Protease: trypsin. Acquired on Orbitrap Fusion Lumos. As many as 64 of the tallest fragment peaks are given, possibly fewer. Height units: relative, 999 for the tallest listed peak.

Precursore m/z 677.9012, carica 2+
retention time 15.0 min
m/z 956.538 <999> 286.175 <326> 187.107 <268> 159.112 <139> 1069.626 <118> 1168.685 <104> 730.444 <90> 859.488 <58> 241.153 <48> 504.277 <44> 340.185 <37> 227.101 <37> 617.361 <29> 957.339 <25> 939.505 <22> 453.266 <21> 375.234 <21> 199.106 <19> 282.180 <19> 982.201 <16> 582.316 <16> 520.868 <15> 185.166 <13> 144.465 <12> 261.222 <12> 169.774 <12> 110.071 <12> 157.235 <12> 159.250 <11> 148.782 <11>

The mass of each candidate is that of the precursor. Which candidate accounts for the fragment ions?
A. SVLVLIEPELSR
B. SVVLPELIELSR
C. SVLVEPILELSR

SVVLPELIELSR, labeled B.

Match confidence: 99%
Ions assigned: a(2) (159.112), b(2) (187.107), internal-PE-28 (199.106), internal-PE (227.101), b(3) (286.175), internal-LPE (340.185), y(3) (375.234), y(4) (504.277), internal-PELIE (582.316), y(5) (617.361), y(6) (730.444), y(7) (859.488), y(8)-17 (939.505), y(8) (956.538), y(9) (1069.626), y(10) (1168.685)